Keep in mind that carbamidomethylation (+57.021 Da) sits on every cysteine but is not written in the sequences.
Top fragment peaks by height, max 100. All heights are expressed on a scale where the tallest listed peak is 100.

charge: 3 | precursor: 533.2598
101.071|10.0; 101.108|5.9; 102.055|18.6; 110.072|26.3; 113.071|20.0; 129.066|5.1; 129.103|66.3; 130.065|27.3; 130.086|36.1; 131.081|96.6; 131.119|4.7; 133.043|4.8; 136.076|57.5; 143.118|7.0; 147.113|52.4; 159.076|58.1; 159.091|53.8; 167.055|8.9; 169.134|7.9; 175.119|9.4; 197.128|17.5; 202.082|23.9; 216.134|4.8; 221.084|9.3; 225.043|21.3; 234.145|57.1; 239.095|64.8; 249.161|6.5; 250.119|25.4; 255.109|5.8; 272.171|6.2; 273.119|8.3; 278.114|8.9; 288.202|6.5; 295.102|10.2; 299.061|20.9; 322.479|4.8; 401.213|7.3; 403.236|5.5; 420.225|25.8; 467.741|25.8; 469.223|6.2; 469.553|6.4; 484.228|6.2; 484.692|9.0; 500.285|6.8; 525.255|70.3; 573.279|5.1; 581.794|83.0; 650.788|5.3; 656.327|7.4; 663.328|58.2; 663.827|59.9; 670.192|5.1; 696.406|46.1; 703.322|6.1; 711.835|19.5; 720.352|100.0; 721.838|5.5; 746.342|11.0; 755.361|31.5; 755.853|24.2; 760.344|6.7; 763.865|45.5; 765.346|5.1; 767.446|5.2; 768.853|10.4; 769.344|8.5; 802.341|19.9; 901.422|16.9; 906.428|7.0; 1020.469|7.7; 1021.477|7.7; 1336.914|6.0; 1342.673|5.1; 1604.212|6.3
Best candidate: ASNYLDRTEQWSK (0.99)
Formula: C69H104N20O24; Calculated monoisotopic mass: 1596.7532 Da; Precursor error: +2.7 ppm; Explained intensity: 65%; Backbone bonds with an ion: 9 of 12; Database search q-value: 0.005; Protein's organism: Mus musculus; Neutral mass: 1596.758 Da; Stretches of unproven order: R7-Q10
Ion assignments: y1 147.113, y2 234.145, y3 420.225, y7^2 467.741, y8^2 525.255, y9^2 581.794, y10^2 663.328, y11^2 720.352, y12^2 763.865, b2 159.076, b3 273.119, y1-H2O 129.103, y1-NH3 130.086, y2-H2O 216.134, y9-NH3^2 573.279, y11-NH3^2 711.835, b3-H2O 255.109, a2 131.081, SN internal 202.082, NY-CO internal 250.119, NY internal 278.114, imm Q 101.071, imm K 101.108, imm E 102.055, imm Y 136.076, imm W 159.091, y10^2+i 663.827

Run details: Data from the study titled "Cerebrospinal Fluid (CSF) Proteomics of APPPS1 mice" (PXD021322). The origin of the sample is Mus musculus. Sample details: material: cerebrospinal fluid; time: adult. The digesting enzyme was trypsin. Fragmentation: HCD; instrument: Q Exactive.